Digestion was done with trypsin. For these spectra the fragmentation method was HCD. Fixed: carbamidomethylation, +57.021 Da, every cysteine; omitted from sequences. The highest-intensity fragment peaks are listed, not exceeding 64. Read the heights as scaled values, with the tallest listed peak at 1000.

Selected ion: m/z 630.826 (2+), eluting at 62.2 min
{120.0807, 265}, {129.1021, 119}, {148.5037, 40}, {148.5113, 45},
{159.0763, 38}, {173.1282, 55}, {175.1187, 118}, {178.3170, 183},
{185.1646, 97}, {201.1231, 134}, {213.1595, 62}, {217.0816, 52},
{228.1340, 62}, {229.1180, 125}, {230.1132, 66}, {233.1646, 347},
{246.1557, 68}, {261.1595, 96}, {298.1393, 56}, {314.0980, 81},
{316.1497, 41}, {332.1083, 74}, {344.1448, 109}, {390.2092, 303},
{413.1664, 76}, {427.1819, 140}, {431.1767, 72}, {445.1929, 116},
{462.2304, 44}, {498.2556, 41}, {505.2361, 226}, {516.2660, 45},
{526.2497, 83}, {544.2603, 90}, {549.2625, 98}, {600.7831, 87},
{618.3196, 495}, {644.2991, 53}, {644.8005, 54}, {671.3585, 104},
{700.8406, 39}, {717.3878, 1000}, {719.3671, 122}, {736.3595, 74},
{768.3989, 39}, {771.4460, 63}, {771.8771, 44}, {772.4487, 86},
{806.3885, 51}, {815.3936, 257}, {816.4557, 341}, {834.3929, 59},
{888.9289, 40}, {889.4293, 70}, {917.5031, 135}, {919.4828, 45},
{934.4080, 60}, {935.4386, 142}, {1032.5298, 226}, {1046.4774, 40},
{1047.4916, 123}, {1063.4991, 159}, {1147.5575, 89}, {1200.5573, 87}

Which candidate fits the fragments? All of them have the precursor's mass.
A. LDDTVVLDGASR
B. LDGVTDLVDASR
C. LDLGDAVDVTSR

Candidate A.

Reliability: 99%
Peak labels: 717.3878 is y(7) | 618.3196 is y(6) | 816.4557 is y(8) | 390.2092 is y(4) | 1032.5298 is y(10) | 505.2361 is y(5) | 427.1819 is b(4)-18 | 917.5031 is y(9) | 201.1231 is a(2) | 229.1180 is b(2) | 175.1187 is y(1) | 445.1929 is b(4) | 344.1448 is b(3) | 185.1646 is VL-28 internal | 544.2603 is b(5) | 1147.5575 is y(11) | 526.2497 is b(5)-18 | 314.0980 is DDT-18 internal | 332.1083 is DDT internal | 431.1767 is DDTV internal | 213.1595 is VL internal | 217.0816 is DT internal | 516.2660 is a(5) | 316.1497 is a(3) | 159.0763 is AS internal